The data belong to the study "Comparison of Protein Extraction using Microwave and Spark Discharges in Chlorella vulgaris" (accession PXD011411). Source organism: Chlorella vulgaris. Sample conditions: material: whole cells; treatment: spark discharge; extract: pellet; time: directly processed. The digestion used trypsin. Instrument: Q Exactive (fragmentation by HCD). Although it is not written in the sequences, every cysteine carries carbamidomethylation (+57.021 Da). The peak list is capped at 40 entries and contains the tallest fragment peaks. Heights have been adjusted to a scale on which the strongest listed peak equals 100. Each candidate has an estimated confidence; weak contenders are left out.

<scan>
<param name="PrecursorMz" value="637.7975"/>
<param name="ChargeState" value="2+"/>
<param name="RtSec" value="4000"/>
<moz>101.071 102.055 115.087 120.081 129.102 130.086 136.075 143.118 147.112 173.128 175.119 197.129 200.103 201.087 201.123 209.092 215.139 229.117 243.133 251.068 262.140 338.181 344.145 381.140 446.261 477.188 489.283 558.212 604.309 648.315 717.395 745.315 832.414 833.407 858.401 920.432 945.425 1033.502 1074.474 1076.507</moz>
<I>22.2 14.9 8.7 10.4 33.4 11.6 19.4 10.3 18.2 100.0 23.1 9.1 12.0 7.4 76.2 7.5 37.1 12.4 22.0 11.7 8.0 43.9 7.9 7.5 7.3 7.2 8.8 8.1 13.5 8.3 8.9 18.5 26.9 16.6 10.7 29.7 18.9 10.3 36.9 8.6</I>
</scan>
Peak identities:
175.119: y1 +R
338.181: y2 +Y
745.315: y5 +YED
858.401: y6 +I
945.425: y7 +S
1074.474: y8 +E
201.123: b2 +TV
173.128: a2
229.117: internal VE
102.055: Imm-E
136.075: Imm-Y
Peptide call: TVESIYEDYR - firm
Modified residues: none
Calculated mass: 1273.5826 Da
Cleavages seen: 6 of 9
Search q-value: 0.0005
Taxon: Chlorella vulgaris
Precursor neutral mass: 1273.580 Da